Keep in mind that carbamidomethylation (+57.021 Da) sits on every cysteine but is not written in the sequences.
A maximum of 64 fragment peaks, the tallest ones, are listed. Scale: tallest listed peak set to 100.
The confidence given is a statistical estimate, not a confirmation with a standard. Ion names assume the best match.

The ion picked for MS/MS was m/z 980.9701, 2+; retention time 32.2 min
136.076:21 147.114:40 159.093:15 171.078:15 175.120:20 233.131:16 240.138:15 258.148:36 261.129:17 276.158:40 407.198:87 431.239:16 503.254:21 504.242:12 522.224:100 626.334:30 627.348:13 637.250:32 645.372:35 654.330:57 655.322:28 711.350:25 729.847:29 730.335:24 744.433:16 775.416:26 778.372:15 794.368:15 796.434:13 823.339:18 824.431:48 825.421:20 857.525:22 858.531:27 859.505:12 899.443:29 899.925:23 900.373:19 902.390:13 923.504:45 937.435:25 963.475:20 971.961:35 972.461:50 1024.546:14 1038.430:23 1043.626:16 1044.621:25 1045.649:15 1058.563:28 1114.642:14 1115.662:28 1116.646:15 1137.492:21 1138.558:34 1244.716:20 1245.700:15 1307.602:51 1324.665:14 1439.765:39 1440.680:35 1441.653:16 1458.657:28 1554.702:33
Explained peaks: y1 +K = 147.114, y2 +E = 276.158, y3 +M = 407.198, y4 +D = 522.224, y5 +D = 637.250, y6 +W = 823.339, y8 +TN = 1038.430, y12 = 1458.657, y12 2+ = 729.847, y13 2+ +E = 794.368, y15 2+ +PI = 899.443, b2 +YP = 261.129, b4 +IE = 503.254, b8 = 923.504, b9 +T = 1024.546, b11 +NW = 1324.665, b13 +DD = 1554.702, y2-H2O = 258.148, y12-H2O = 1440.680, y12-NH3 = 1441.653, b11-NH3 2+ = 654.330, b12-H2O 2+ = 711.350, a2 = 233.131, p-H2O 2+ = 971.961, p-NH3 2+ = 972.461, Y immonium = 136.076, W immonium = 159.093
Candidate sequences:
1. YPIEHGIITNWDDMEK - secure
PTMs: none
Molecular formula: C88H129N21O28S
Precursor error: +11.2 ppm
Share of listed intensity explained: 52%
Cleavages seen: 12 of 15
Residues whose order the peaks leave open: H5-I8
Probably mixed in: VVGSSGTQEASVLVTIQQR (2+), giving y1 = 175.120, y3 = 431.239, y5 = 645.372, y7 = 857.525, y9 = 1043.626

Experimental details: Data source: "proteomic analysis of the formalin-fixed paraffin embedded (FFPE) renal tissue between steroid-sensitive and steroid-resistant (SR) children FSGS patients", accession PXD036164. The origin of the sample is Homo sapiens. Experimental condition: material: kidney biopsy, formalin-fixed paraffin-embedded; clinical group: focal segmental glomerulosclerosis (children). Digestion protease: trypsin. Setup: Q Exactive HF, HCD.